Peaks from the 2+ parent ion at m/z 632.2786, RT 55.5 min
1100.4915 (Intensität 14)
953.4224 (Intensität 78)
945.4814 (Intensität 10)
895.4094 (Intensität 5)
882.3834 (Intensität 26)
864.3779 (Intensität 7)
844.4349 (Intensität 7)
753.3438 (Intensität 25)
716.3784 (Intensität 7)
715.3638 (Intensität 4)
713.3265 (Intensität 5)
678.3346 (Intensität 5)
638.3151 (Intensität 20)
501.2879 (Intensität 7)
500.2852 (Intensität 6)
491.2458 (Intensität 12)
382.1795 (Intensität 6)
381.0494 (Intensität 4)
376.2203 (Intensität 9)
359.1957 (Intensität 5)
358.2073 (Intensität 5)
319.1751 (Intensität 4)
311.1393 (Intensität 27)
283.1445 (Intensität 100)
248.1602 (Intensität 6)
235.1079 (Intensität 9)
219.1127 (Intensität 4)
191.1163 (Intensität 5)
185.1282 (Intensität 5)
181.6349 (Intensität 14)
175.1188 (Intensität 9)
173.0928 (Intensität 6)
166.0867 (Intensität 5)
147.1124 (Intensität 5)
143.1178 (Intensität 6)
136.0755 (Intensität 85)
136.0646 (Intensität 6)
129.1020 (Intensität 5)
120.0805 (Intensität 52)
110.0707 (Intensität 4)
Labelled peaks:
| m/z | ion |
|---|---|
| 283.1445 | a2 |
| 136.0755 | imm. Y |
| 953.4224 | y8 |
| 120.0805 | imm. F |
| 311.1393 | b2 |
| 882.3834 | y7 |
| 753.3438 | y6 |
| 638.3151 | y5 |
| 1100.4915 | y9 |
| 491.2458 | y4 |
| 376.2203 | y3 |
| 864.3779 | y7-H2O |
| 248.1602 | y2 |
| 382.1795 | b3 |
| 147.1124 | y1 |
| 191.1163 | internal FA-CO |
| 359.1957 | y3-NH3 |
| 358.2073 | y3-H2O |
| 129.1020 | y1-H2O |
| 219.1127 | internal FA |
Ranked matches: {"YFAEDFDQTK": 0.99}
Mods: none
Formula: C58H78N12O20
Calculated mass: 1262.5455 Da
Precursor mass error: -2.3 ppm
Bond coverage: 9 of 9
Measured neutral mass: 1262.543 Da
Termini: one end was not made by the enzyme
Residues whose order the peaks leave open: none

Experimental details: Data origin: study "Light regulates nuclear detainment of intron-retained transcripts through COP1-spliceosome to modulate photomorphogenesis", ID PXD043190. Sample from Arabidopsis thaliana. Experimental condition: genotype: DCS1 overexpression (YFP tag); treatment: immunoprecipitation bait DCS1 (YFP tag). The digestion used trypsin. Acquisition details: instrument Orbitrap Fusion, fragmentation HCD.